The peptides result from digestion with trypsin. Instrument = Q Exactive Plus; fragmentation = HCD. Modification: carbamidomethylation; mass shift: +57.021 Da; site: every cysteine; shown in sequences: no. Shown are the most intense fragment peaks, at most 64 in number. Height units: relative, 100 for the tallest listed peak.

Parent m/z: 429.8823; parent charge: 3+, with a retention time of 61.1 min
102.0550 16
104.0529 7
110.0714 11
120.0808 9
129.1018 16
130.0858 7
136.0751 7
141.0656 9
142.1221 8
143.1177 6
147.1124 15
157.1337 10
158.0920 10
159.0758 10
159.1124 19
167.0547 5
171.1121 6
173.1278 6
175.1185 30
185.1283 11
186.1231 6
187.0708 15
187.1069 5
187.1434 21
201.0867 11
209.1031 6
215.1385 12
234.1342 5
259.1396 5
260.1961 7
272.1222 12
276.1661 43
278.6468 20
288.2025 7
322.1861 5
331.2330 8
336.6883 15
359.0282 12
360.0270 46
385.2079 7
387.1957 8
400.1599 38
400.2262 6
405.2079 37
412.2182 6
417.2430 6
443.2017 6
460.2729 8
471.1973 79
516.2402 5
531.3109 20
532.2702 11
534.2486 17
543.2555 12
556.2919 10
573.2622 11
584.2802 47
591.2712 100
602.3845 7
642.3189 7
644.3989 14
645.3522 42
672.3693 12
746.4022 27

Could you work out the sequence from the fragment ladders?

The precursor ion (m/z 429.8823, charge 3+) has a neutral mass of 1286.625 Da.

y ladder, starting at 19.018 for water plus a proton, read from the C-terminus:
y1 175.1185: +156.1007 = R
y2 276.1661: +101.0476 = T
y3 405.2079: +129.0418 = E
y4 534.2486: +129.0407 = E
y5 591.2712: +57.0226 = G
Interval from the last y ion to the full peptide (MH+): 696.36 = a gap, not read here

b ladder, starting at 1.007 for a proton, read from the N-terminus:
b 400.1599: +399.1526 = a gap, not read here
b 471.1973: +71.0374 = A
b 584.2802: +113.0829 = L/I

b 584.2802 plus y 591.2712 differs from the neutral mass plus two protons by 113.09 = L/I

Together the steps give [399.1526 Da]ALLGEETR, with each open stretch written as its mass. Mass does not tell L from I, so L stands for either.

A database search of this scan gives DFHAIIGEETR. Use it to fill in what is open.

399.1526 Da is DFH, whose residues add up to 399.154.
The peptide's calculated mass is 1286.626 Da.

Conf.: very high
Labelled peaks:
- immonium E, 102.0550
- immonium H, 110.0714
- immonium F, 120.0808
- int. IG-CO, 143.1177
- int. AI-CO, 157.1337
- y1-NH3, 158.0920
- int. GE-CO, 159.0758
- int. IG, 171.1121
- y1, 175.1185
- int. AI, 185.1283
- int. GE, 187.0708
- int. HA, 209.1031
- y2-NH3, 259.1396
- y2, 276.1661
- int. HAI, 322.1861
- y3-H2O, 387.1957
- b3, 400.1599
- y3, 405.2079
- a4, 443.2017
- b4, 471.1973
- y4-H2O, 516.2402
- y4, 534.2486
- y5-H2O, 573.2622
- b5, 584.2802
- y5, 591.2712
Probable second peptide in the scan: ITLDELR [z=2] - b2 215.1385, y2 288.2025, y3 417.2430, y4 532.2702, y5 645.3522, y6 746.4022